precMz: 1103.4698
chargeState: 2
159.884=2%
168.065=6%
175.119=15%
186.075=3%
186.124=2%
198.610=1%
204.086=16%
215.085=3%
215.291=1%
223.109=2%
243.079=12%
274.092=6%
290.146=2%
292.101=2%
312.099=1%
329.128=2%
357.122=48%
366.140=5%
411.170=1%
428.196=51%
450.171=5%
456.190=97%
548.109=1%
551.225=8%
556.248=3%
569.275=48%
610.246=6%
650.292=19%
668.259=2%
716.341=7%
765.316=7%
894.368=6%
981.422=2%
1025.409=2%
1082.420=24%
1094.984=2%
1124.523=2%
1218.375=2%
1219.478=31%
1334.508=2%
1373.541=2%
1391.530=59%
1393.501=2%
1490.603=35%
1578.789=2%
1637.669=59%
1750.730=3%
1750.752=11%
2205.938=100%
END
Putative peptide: C[Pyro-carbamidomethyl]VNVIFVGDHGMEDVTC[Carbamidomethyl]DR
Conf.: 75%
Other possibilities: nothing close
Precursor neutral mass: 2204.925 Da
Labelled peaks:
- precursor, 2205.938
- b4, 456.190
- y12, 1391.530
- y14, 1637.669
- a4, 428.196
- b3, 357.122
- b5, 569.275
- y13, 1490.603
- y10, 1219.478
- y9, 1082.420
- y5, 650.292
- y1, 175.119
- b2, 243.079
- y15, 1750.752
- y4, 551.225
- y6, 765.316
- b6, 716.341
- y10²⁺, 610.246
- y7, 894.368
- y3, 450.171
- a2, 215.085
- y11, 1334.508
- y8, 1025.409
- a3, 329.128
- y2, 290.146
- b10, 1124.523

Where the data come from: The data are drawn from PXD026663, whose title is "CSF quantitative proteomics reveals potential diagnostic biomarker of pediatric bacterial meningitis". The sample was taken from Homo sapiens. The sample: material: cerebrospinal fluid. The peptides result from digestion with trypsin. These spectra were measured on Q Exactive. Multiply charged fragments may be listed at their singly charged m/z, since the data were charge-deconvoluted.